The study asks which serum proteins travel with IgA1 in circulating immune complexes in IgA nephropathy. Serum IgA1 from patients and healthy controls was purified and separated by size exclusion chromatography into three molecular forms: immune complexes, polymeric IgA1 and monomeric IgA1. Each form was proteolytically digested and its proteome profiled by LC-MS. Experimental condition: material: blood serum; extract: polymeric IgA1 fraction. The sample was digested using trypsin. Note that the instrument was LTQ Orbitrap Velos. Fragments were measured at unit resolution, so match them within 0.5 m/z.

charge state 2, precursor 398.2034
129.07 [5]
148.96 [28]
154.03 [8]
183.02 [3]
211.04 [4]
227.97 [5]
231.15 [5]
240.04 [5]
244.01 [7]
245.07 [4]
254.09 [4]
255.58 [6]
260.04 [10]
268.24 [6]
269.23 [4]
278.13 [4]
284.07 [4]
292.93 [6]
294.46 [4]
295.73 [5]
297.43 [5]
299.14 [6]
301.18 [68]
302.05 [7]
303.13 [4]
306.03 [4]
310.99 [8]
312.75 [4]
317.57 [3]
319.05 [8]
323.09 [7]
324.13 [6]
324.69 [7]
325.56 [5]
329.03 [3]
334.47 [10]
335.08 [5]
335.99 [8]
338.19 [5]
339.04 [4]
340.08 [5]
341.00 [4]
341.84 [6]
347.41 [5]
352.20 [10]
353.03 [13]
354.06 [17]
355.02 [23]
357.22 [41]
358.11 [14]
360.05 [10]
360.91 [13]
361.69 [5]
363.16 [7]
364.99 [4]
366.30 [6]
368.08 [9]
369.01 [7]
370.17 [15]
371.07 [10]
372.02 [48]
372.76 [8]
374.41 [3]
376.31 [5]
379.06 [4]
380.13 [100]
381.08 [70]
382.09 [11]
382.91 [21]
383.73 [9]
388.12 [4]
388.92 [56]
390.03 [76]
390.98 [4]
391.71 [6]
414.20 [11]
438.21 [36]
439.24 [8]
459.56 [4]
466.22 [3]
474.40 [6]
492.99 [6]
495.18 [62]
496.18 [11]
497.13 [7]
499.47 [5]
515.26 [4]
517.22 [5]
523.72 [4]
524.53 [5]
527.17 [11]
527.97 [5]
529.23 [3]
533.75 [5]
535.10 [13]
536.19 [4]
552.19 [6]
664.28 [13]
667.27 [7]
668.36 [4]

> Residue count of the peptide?
The peptide is 9 residues long.

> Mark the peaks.
b5-H2O+ = 380.13, y3+ or b4+ = 301.18, a5+ or y8++ = 370.17, y5+ or b6+ = 495.18, precursor-H2O++ = 388.92, precursor-NH3++ = 390.03

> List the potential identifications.
GEGGPPGPK (prob. 85%)